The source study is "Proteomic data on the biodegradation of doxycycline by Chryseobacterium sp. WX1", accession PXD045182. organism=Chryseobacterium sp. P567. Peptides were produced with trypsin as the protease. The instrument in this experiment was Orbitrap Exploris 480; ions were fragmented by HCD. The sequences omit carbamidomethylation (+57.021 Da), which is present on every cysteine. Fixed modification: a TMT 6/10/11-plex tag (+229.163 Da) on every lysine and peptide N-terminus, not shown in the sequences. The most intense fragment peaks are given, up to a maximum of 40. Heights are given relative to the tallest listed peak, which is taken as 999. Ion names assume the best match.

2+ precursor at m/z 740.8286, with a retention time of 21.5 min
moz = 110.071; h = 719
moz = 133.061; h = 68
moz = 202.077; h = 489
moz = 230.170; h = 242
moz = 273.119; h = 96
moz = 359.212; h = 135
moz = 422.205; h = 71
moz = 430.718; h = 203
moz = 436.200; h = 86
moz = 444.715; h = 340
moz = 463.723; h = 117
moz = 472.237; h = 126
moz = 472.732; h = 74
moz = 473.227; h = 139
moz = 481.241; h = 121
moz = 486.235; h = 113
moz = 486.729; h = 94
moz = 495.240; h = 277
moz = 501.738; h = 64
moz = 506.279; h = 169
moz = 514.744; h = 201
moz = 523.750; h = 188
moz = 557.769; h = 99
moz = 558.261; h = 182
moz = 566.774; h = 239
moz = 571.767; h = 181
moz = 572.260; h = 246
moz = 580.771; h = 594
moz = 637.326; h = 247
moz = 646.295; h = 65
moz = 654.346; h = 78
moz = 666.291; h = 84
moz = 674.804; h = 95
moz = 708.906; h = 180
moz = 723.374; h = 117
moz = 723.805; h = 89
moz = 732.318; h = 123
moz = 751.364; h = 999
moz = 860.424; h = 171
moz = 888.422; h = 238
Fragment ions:
ion	m/z
y1 +N	133.06
b1 +E	359.21
b2 +F	506.28
b3 +M	637.33
b4 +N	751.36
b5 +H	888.42
b5^2	444.72
b6^2 +T	495.24
b7^2 +G	523.75
b8^2 +N	580.77
b9^2 +M	646.30
b10^2 +G	674.80
b5-17^2	436.20
b6-18^2	486.24
b6-17^2	486.73
b7-18^2	514.74
b8-18^2	571.77
b8-17^2	572.26
b10-17^2	666.29
a4	723.37
a5	860.42
p-17^2	732.32
internal TGN	273.12
immonium H	110.07
cleaved tag	230.17
Call: EFMNHTGNMGN
Confidence: 99%
Alternative assignments: none in contention
PTMs: only the fixed ones
Explained intensity: 72%
Bond coverage: 10 of 10
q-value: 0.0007
Measured neutral mass: 1479.643 Da